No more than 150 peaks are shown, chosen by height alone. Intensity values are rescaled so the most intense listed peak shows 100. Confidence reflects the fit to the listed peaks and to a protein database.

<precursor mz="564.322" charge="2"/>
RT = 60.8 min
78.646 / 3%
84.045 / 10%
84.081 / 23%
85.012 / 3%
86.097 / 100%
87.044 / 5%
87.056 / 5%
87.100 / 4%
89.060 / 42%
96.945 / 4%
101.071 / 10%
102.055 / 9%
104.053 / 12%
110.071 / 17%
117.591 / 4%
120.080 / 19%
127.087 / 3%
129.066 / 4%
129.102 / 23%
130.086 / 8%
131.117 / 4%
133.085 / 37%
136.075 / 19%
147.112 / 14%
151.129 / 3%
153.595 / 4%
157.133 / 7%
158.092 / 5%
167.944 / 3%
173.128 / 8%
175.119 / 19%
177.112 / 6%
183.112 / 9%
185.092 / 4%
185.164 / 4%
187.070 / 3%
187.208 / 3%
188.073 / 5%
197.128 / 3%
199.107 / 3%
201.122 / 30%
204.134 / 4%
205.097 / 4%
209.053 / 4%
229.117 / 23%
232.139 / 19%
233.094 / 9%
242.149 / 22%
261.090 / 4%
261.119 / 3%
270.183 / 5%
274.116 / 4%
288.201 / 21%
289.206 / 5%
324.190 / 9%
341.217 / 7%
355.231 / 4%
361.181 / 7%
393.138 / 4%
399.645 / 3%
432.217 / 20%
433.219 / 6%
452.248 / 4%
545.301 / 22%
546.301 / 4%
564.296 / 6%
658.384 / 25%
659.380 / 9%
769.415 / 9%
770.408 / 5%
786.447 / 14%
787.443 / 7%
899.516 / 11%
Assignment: EVLQLLAEGR - high
Modifications: none; Calculated mass: 1126.6346 Da; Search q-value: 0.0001; From protein: Response regulator, LuxR family (NITMOv2_4017, A0A0K2GHK1); Location: 157-166; Taxon: Nitrospira moscoviensis; Order not fixed by the main ion series: E1-V2
Annotation:
175.119,y1
232.139,y2
361.181,y3
432.217,y4
545.301,y5
658.384,y6
786.447,y7
899.516,y8
229.117,b2
158.092,y1-NH3
769.415,y7-NH3
324.190,b3-H2O
452.248,b4-H2O
102.055,a1
201.122,a2
187.070,internal EG
242.149,internal LQ
341.217,internal VLQ
355.231,internal LQL
84.045,imm E-H2O
86.097,imm L/I
101.071,imm Q
87.100,imm L/I iso1
433.219,y4 iso1
546.301,y5 iso1

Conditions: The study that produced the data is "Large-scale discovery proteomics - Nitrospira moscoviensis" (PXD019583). Sample source (organism): Nitrospira moscoviensis. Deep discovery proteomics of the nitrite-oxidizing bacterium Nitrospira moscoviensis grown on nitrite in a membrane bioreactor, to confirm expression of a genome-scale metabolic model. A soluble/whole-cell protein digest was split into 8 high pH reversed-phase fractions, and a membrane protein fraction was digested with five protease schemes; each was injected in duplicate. Conditions of this sample: run type: fraction series; strain: M-1; genome: NZ_CP011801.1; material: cells; medium: NOB mineral salts medium with nitrite; setting: membrane bioreactor, steady state; extract: soluble protein fraction, high pH reversed-phase fractionated; fraction: high pH fraction 4. Peptides were produced with trypsin as the protease. Instrument = Q Exactive.